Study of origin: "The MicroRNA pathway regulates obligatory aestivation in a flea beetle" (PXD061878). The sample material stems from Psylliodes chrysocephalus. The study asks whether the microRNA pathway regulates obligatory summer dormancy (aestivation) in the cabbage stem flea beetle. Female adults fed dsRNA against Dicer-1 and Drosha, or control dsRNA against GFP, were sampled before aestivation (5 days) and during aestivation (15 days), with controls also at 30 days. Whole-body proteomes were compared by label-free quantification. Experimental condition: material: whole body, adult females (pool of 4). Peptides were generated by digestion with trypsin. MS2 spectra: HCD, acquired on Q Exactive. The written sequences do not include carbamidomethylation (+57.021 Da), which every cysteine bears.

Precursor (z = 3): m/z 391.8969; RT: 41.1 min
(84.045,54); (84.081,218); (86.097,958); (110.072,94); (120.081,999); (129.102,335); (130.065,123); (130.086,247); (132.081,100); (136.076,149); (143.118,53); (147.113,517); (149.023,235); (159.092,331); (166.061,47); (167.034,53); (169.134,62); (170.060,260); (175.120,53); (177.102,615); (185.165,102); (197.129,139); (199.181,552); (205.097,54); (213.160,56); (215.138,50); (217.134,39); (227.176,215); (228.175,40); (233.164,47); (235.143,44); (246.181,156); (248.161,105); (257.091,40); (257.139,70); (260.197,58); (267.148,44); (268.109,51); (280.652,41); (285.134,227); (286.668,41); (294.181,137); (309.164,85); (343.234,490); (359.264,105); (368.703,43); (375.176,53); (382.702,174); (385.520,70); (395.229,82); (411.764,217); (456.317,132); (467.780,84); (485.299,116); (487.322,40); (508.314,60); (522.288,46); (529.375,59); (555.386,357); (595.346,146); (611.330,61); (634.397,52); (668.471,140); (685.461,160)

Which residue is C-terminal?
K, that is, lysine.

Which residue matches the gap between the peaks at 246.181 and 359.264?
The spacing of 113.083 matches leucine or isoleucine (L/I), whose residue mass is 113.084.

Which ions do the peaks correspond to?
- y1 +K, 147.113
- y2 +V, 246.181
- y3 +I, 359.264
- y5 +GI, 529.375
- y7 +GV, 685.461
- y7++, 343.234
- y8++ +H, 411.764
- y9++ +F, 485.299
- b2 +GF, 205.097
- y1-H2O, 129.102
- y1-NH3, 130.086
- a2, 177.102
- internal IV-CO, 185.165
- internal II-CO, 199.181
- internal IV, 213.160
- internal II, 227.176
- internal FH-CO, 257.139
- internal FH, 285.134
- imm K-NH3, 84.081
- imm L/I, 86.097
- imm H, 110.072
- imm F, 120.081

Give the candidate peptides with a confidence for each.
1. GFFHGVGIIVK (confident, 99%)

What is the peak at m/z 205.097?
Assignment for m/z 205.097: b2, i.e. the first 2 residues (GF), charge 1+.